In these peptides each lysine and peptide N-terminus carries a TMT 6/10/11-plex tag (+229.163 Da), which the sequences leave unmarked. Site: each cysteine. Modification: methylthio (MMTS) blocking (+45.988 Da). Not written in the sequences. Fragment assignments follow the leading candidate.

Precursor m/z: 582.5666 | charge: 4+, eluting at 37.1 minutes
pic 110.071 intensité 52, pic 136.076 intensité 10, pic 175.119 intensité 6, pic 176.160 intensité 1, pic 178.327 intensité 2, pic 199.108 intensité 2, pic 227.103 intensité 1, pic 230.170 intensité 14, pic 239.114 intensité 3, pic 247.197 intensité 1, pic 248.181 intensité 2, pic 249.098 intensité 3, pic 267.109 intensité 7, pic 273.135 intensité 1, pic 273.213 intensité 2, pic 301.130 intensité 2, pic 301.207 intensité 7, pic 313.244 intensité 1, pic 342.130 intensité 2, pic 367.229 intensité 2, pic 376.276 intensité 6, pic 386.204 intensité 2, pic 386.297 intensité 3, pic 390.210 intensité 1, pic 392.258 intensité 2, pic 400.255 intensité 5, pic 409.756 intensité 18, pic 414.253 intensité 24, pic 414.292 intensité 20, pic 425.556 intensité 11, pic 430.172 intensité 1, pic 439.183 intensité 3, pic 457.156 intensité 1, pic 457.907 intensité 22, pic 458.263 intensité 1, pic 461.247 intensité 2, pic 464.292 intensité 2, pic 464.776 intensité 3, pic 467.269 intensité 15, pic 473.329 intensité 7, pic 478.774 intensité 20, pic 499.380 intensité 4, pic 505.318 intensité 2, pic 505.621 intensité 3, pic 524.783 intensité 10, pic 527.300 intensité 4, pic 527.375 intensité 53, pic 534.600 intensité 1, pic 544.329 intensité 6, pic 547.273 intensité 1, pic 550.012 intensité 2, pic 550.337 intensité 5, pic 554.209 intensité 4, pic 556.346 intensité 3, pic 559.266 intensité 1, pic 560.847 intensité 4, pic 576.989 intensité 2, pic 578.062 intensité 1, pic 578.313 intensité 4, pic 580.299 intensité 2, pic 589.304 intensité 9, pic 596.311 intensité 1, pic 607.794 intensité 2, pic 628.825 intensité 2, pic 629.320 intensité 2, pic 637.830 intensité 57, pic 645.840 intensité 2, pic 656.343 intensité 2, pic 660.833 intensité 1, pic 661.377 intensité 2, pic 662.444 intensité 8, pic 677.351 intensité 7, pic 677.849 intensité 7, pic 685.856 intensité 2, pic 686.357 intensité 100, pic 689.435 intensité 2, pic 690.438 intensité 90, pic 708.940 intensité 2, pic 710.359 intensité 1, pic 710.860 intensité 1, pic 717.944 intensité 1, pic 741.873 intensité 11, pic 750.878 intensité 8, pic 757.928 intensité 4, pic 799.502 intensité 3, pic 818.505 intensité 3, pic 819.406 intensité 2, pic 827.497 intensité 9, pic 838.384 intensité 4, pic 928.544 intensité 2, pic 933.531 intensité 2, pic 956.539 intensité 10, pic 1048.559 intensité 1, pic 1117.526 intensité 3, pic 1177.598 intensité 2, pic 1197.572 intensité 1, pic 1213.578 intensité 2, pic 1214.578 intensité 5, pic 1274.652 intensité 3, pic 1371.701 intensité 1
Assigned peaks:
m/z 110.071: imm H
m/z 136.076: imm Y
m/z 175.119: y1+
m/z 199.108: int. EP-CO
m/z 227.103: int. EP
m/z 230.170: intact tag
m/z 239.114: int. HE-CO
m/z 249.098: int. HE-H2O
m/z 267.109: int. HE
m/z 273.135: int. YH-CO
m/z 273.213: a1+
m/z 301.130: int. YH
m/z 301.207: b1+
m/z 342.130: int. PED
m/z 386.297: a2+
m/z 390.210: y3+
m/z 409.756: y5++
m/z 414.253: b5++
m/z 414.292: b2+
m/z 425.556: y9+++
m/z 430.172: int. YHE
m/z 439.183: int. PPED
m/z 457.156: int. PEDD
m/z 457.907: y10+++
m/z 458.263: y6-H2O++
m/z 461.247: y4+
m/z 467.269: y6++
m/z 478.774: b6++
m/z 499.380: a3+
m/z 524.783: y7++
m/z 527.300: b7++
m/z 527.375: b3+
m/z 544.329: int. DKA
m/z 554.209: int. PPEDD
m/z 578.062: p-H2O++++
m/z 578.313: p-NH3++++
m/z 580.299: y8-H2O++
m/z 589.304: y8++
m/z 628.825: y9-H2O++
m/z 629.320: y9-NH3++
m/z 637.830: y9++
m/z 662.444: a4+
m/z 677.351: y10-H2O++
m/z 677.849: y10-NH3++
m/z 686.357: y10++
m/z 690.438: b4+
m/z 741.873: y11-H2O++
m/z 750.878: y11++
m/z 799.502: a5+
m/z 818.505: y5+
m/z 819.406: y12++
m/z 827.497: b5+
m/z 928.544: a6+
m/z 933.531: y6+
m/z 956.539: b6+
m/z 1048.559: y7+
m/z 1177.598: y8+
m/z 1274.652: y9+
m/z 1371.701: y10+
Putative peptide: ALLYHEPPEDDKASQR
Posterior probability: 99%
Modified residues: only the fixed ones; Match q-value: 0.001; From protein: Calsequestrin-1 (Casq1, O09165); Protein positions: 68-83; Species: Mus musculus; Observed mass: 2326.237 Da; Peptide ends: one end was not made by the enzyme; Residues the ladder does not order: S14-Q15

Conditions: The sample was prepared from Mus musculus. Conditions of this sample: strain: C57BL/6J; material: quadriceps muscle; extract: TiO2 phosphopeptide enrichment (acetyl-lysine flow-through); sex: male; mixed groups: young, aged, aged + Corylin, pooled reference. The digesting enzyme was trypsin. Instrument | Orbitrap Fusion Lumos.